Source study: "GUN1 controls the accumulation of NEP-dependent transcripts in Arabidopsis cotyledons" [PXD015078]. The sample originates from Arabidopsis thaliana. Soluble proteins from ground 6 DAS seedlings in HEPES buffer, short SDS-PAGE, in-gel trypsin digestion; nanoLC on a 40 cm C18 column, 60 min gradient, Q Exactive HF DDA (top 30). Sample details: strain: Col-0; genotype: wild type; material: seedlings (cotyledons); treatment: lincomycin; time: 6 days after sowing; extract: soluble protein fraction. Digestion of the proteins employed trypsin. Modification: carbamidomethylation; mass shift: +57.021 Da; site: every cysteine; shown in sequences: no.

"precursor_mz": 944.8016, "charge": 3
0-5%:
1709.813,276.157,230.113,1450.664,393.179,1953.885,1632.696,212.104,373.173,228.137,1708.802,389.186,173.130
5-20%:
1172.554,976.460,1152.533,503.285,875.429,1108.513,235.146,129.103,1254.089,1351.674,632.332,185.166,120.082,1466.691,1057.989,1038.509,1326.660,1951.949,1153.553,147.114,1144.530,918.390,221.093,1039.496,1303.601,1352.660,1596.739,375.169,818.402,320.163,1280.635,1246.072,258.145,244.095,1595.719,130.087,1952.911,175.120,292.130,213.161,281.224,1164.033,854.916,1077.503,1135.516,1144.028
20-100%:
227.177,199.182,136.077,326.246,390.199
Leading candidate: ILVYGATYGGELEDAKNYGWEINEK
Match confidence: confident
Mods: none; Elemental formula: C129H190N30O42; Calculated monoisotopic mass: 2831.3654 Da; Backbone bonds with an ion: 21 of 24
Ions assigned: 129.103: y1-H2O | 130.087: y1-NH3 | 136.077: Y immonium | 147.114: y1 | 185.166: LV-CO internal | 199.182: a2 | 212.104: GAT-H2O internal | 213.161: LV internal | 221.093: YG internal | 227.177: b2 | 228.137: IN internal | 230.113: GAT internal | 244.095: NE internal | 258.145: y2-H2O | 276.157: y2 | 292.130: YGA internal | 320.163: VYG internal | 326.246: b3 | 373.173: y3-NH3 | 390.199: y3 | 393.179: YGAT internal | 503.285: y4 | 632.332: y5 | 818.402: y6 | 854.916: y14^2 | 875.429: y7 | 976.460: y17^2 | 1038.509: y8 | 1057.989: y18^2 | 1108.513: y19^2 | 1135.516: y9-NH3 | 1144.028: y20^2 | 1144.530: y20^2 13C | 1152.533: y9 | 1164.033: y21-NH3^2 | 1172.554: y21^2 | 1254.089: y22^2 | 1280.635: y10 | 1303.601: y23^2 | 1351.674: y11 | 1466.691: y12 | 1595.719: y13 | 1708.802: y14 | 1709.813: y14 13C